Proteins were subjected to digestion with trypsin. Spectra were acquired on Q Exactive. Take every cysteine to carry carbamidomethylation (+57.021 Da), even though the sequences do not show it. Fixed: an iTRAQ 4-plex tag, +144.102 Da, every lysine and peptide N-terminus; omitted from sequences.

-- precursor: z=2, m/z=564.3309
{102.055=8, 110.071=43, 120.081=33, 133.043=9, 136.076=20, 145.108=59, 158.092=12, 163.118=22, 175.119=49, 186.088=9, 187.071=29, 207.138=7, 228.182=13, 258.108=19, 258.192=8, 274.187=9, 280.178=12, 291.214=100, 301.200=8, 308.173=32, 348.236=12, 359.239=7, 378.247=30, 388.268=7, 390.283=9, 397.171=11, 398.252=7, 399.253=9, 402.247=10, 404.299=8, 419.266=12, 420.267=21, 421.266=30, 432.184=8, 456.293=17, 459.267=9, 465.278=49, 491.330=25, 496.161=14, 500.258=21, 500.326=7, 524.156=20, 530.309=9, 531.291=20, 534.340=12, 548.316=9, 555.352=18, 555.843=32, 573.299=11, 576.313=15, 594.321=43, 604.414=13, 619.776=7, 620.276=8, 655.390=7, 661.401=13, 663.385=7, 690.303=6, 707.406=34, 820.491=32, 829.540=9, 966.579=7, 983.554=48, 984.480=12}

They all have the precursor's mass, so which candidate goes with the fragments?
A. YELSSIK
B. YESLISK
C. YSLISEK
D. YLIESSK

D = YLIESSK. b and y ions matched in the spectrum: 5 for A, 6 for B, 3 for C and 9 for D.

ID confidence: very strong
Labelled peaks: 291.214 y1; 378.247 y2; 465.278 y3; 594.321 y4; 707.406 y5; 820.491 y6; 308.173 b1; 534.340 b3; 663.385 b4; 274.187 y1-17; 576.313 y4-18; 280.178 a1; 102.055 Imm-E; 136.076 Imm-Y; 145.108 whole tag